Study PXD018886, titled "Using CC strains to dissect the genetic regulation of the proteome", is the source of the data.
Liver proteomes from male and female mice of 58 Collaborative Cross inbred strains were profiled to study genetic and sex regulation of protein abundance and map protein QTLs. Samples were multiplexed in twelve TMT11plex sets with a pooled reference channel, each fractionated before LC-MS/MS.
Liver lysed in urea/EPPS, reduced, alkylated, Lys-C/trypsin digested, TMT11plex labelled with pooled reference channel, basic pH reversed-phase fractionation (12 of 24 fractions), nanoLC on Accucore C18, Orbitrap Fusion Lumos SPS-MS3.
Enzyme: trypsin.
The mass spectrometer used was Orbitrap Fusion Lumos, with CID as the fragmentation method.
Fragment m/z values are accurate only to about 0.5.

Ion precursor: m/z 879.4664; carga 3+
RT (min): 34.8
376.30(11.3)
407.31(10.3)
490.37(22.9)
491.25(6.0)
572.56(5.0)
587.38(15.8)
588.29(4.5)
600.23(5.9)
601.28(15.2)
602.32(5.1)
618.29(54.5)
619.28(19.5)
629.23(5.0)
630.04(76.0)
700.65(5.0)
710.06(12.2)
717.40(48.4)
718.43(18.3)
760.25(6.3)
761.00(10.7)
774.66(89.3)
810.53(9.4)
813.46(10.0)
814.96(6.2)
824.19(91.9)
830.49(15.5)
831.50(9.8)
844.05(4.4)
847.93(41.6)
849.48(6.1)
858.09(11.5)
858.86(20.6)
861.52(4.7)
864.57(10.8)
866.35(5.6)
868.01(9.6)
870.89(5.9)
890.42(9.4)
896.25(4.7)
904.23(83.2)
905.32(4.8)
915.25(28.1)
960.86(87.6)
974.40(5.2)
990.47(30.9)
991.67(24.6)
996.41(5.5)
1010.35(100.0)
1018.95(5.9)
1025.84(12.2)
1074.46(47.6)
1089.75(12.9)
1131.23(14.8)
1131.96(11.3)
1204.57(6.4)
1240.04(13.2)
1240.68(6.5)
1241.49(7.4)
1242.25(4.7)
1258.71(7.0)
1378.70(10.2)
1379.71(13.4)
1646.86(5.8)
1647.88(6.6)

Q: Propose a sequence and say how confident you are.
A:
  (tmt)-K(tmt)PEGSWDC(cam)EVC(cam)LVQNK(tmt) (confidence 99%)

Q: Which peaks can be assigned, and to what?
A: y1 (376.30), b3^2+ (407.31), y2 (490.37), y2 M+1 (491.25), b6^2+ (572.56), b1 (587.38), b1 M+1 (588.29), y3 (618.29), y3 M+1 (619.28), b7^2+ (630.04), b8^2+ (710.06), y4 (717.40), y4 M+1 (718.43), b9^2+ (774.66), b3 (813.46), b10-H2O^2+ (814.96), b10^2+ (824.19), y5 (830.49), y5 M+1 (831.50), b11^2+ (904.23), b12^2+ (960.86), y6 (990.47), y6 M+1 (991.67), b13^2+ (1010.35), y15^2+ (1025.84), b14^2+ (1074.46), y7 (1089.75), b15^2+ (1131.23), b7-H2O (1240.68), b7 (1258.71), y9 (1378.70), b10 (1646.86), b10 M+1 (1647.88)